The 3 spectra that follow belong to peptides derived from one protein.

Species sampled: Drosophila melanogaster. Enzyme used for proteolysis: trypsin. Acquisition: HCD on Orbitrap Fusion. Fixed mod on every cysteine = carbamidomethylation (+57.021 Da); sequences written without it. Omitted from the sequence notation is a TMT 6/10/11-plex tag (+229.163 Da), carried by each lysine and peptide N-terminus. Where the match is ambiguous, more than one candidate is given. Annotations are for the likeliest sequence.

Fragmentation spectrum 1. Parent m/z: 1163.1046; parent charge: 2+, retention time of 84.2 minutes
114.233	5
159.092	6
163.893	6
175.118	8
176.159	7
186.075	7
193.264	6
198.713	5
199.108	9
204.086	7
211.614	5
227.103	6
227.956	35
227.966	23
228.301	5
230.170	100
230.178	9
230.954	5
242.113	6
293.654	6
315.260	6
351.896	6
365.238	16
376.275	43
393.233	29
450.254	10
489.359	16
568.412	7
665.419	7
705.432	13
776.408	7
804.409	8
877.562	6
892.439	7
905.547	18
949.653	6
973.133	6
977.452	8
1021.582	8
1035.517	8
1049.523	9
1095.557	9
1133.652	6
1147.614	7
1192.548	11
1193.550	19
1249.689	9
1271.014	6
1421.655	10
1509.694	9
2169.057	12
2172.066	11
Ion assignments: imm(W) 159.092, cleaved tag 230.170, a1 365.238, y1 376.275, b1 393.233, b2 450.254, y2 489.359, y4 705.432, a5 776.408, b5 804.409, y6 905.547, y8 1133.652, b8 1192.548
Best candidate: YGPEQSWDLDSISELK
ID confidence: 0.99

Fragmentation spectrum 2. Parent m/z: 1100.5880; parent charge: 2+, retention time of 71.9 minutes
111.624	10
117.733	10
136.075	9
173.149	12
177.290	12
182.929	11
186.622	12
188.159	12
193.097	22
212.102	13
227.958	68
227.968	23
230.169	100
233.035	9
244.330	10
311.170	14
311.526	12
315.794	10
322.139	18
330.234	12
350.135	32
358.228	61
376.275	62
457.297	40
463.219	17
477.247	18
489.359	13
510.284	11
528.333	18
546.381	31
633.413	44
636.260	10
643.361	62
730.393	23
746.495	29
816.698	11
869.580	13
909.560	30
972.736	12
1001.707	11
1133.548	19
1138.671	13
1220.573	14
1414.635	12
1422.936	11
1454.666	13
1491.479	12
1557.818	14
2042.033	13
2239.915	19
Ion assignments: imm(Y) 136.075, cleaved tag 230.169, internal SAY 322.139, a1 330.234, b1 358.228, y1 376.275, b2 457.297, y2 489.359, b3 528.333, y3 546.381, y4 633.413, b4 643.361, b5 730.393, y5 746.495, y6 909.560, b9 1133.548, y9 1138.671, b10 1220.573, b12 1454.666, y13 1557.818
Best candidate: QVADSACTASAYLSGIK
ID confidence: 0.99

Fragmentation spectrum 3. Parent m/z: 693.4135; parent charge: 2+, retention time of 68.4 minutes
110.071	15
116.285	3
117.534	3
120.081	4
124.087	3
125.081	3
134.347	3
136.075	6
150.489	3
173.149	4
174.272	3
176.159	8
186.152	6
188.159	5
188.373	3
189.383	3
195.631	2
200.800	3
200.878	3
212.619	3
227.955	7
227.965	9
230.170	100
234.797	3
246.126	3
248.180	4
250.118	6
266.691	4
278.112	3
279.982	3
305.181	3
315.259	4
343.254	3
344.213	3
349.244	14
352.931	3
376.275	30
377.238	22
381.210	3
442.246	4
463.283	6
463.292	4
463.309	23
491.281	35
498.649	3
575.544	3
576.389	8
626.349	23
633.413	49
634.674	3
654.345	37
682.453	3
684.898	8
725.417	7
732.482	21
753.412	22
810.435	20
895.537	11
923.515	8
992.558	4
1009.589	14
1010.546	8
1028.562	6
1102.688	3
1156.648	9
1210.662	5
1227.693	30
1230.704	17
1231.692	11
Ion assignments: imm(F) 120.081, imm(Y) 136.075, cleaved tag 230.170, internal NY-CO 250.118, internal NY 278.112, a1 349.244, y1 376.275, b1 377.238, a2 463.283, y2 463.309, b2 491.281, y3 576.389, a3 626.349, y4 633.413, b3 654.345, precursor-NH3²⁺ 684.898, a4 725.417, y5 732.482, b4 753.412, b5 810.435, y6 895.537, b6 923.515, y7 1009.589, b7 1010.546
Best candidate: FNYVGLSK
ID confidence: 0.99

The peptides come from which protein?
alkaline phosphatase (Alp1, M9PD70).

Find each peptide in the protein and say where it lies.
YGPEQSWDLDSISELK (23-38), FNYVGLSK (105-112), QVADSACTASAYLSGIK (119-135).

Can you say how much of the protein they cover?
41 of the 530 residues, or 8%.